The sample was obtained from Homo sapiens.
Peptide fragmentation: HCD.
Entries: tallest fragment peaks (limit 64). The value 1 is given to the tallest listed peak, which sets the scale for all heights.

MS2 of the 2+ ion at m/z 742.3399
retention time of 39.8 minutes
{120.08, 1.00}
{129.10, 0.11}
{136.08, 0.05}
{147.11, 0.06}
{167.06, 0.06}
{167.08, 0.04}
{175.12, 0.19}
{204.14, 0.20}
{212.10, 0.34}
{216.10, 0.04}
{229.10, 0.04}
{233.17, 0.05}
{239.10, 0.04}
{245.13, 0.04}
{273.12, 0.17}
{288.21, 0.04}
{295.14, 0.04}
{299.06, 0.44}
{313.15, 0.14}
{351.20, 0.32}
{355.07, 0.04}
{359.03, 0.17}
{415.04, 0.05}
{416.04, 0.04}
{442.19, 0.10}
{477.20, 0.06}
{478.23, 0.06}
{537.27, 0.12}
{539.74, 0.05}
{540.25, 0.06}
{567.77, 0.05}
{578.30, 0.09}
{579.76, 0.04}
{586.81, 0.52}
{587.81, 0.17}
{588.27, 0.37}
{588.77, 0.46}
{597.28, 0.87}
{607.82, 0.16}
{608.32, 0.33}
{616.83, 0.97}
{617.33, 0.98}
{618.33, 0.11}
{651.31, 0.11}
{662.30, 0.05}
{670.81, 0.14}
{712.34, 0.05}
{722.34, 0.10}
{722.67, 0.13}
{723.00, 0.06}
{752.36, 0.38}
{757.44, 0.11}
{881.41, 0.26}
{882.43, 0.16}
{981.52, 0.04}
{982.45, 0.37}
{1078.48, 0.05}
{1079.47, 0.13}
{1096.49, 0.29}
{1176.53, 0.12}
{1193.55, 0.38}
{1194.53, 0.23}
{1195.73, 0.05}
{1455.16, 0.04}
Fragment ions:
147.11  y1 +K
204.14  y2 +G
351.20  y3 +F
537.27  y5 +GE
651.31  y6 +N
752.36  y7 +T
881.41  y8 +E
982.45  y9 +T
1096.49  y10 +N
1193.55  y11 +P
597.28  y11^2
670.81  y12^2 +F
129.10  y1-H2O
1078.48  y10-H2O
1079.47  y10-NH3
539.74  y10-H2O^2
1176.53  y11-NH3
588.27  y11-H2O^2
588.77  y11-NH3^2
662.30  y12-NH3^2
273.12  b2-H2O
212.10  int. PN
216.10  int. NT
245.13  int. FP
295.14  int. PNT-H2O
313.15  int. PNT
442.19  int. PNTE
120.08  imm F
540.25  y10-H2O^2 isotope
Top candidate: (ac)-TFPNTETNGEFGK (99%)
Mods: acetylation on the N-terminus | Molecular formula: C65H94N16O24 | Calculated mass: 1482.6627 Da | Explained intensity: 54% | Backbone bonds with an ion: 11 of 12 | Protein match: Heterogeneous nuclear ribonucleoprotein K (HNRNPK, P61978) | Protein positions: 9-21 | Neutral mass: 1482.665 Da | Order not shown by the fragments: G9-E10